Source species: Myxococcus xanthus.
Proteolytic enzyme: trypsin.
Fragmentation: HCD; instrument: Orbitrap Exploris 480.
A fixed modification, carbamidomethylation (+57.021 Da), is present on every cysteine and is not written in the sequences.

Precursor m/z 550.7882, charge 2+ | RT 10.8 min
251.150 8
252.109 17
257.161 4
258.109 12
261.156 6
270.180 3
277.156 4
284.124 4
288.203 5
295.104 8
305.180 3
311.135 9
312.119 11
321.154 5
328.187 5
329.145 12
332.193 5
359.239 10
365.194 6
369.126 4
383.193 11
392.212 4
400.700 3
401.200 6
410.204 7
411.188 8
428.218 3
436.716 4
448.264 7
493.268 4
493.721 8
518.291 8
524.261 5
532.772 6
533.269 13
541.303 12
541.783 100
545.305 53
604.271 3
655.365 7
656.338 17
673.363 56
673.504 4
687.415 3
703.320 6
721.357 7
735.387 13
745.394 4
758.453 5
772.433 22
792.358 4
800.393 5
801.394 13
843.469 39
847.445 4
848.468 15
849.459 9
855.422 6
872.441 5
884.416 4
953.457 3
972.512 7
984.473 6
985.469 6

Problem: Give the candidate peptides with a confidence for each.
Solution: QEAVQGEALR, probability 0.99

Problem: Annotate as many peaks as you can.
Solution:
258.109  b2
288.203  y2
311.135  b3-H2O
312.119  b3-NH3
329.145  b3
359.239  y3
410.204  b4-H2O
411.188  b4-NH3
428.218  b4
541.783  precursor-H2O²⁺
545.305  y5
656.338  y6-NH3
673.363  y6
772.433  y7
843.469  y8
972.512  y9

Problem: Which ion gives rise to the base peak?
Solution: What appears at m/z 541.783 is precursor-H2O²⁺, namely the whole peptide after loss of water.

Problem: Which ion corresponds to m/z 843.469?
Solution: The peak at m/z 843.469 is assigned to y8, which represents the last 8 residues (AVQGEALR), charge 1+.

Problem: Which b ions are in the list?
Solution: b2, b3 and b4.